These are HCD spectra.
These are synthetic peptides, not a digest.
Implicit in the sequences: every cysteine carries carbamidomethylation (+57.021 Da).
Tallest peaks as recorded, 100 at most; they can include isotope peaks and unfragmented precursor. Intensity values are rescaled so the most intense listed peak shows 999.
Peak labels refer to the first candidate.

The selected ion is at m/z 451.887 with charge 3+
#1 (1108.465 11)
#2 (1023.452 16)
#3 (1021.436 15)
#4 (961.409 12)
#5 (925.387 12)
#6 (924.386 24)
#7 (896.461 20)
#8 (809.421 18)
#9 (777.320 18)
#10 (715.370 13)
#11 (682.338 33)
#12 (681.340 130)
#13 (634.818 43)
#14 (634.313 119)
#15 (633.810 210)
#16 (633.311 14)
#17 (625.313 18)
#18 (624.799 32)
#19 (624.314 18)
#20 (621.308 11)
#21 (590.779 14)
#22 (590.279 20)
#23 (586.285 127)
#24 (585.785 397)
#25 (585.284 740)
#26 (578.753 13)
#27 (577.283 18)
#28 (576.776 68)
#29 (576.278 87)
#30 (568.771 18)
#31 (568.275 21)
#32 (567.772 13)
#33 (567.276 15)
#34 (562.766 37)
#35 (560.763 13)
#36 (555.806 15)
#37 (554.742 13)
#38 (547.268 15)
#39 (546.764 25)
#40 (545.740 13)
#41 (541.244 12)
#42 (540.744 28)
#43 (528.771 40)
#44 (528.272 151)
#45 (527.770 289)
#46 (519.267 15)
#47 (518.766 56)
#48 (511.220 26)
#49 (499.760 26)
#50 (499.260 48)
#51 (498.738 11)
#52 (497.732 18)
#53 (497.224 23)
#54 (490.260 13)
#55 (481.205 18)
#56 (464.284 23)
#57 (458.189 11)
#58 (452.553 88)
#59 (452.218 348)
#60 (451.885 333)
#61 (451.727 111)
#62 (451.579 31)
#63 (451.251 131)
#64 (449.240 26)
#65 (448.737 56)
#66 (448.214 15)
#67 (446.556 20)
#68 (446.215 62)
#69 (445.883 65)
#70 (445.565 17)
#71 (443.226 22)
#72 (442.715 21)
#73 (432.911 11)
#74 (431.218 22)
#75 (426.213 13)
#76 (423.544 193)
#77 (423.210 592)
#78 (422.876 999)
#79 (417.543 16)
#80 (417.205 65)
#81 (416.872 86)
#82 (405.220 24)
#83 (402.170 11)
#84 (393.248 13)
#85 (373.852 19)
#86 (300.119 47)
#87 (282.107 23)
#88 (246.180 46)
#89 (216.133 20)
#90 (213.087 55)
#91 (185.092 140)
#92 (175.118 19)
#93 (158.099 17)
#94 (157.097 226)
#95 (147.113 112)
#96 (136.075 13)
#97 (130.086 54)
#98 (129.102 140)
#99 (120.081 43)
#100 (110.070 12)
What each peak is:
147.113: y1
246.180: y2
393.248: y3
464.284: y4
624.314: y5
681.340: y6
809.421: y7
405.220: y7++
896.461: y8
448.737: y8++
499.260: y9++
527.770: y10++
585.284: y11++
633.810: y12++
422.876: y12+++
185.092: b2
300.119: b3
458.189: b5
961.409: b10
481.205: b10++
1108.465: b11
554.742: b11++
129.102: y1-H2O
130.086: y1-NH3
490.260: y9-H2O++
518.766: y10-H2O++
576.278: y11-H2O++
624.799: y12-H2O++
282.107: b3-H2O
545.740: b11-H2O++
157.097: a2
445.883: precursor-H2O+++
451.885: precursor+++
213.087: internal-PD
216.133: internal-SK
586.285: internal-PDGTSK
120.081: imm(F)
158.099: a2 isotope
423.210: y12+++ isotope
423.544: y12+++ 2nd isotope
446.215: precursor-H2O+++ isotope
449.240: y8++ isotope
452.218: precursor+++ isotope
452.553: precursor+++ 2nd isotope
499.760: y9++ isotope
519.267: y10-H2O++ isotope
528.272: y10++ isotope
528.771: y10++ 2nd isotope
576.776: y11-H2O++ isotope
577.283: y11-H2O++ 2nd isotope
585.785: y11++ isotope
634.313: y12++ isotope
634.818: y12++ 2nd isotope
682.338: y6 isotope
Proposed sequence: SPDGTSKGCAFVK (0.99)
Modifications: only the fixed ones | Share of listed intensity explained: 85% | Cleavages seen: 12 of 12 | Observed mass: 1352.639 Da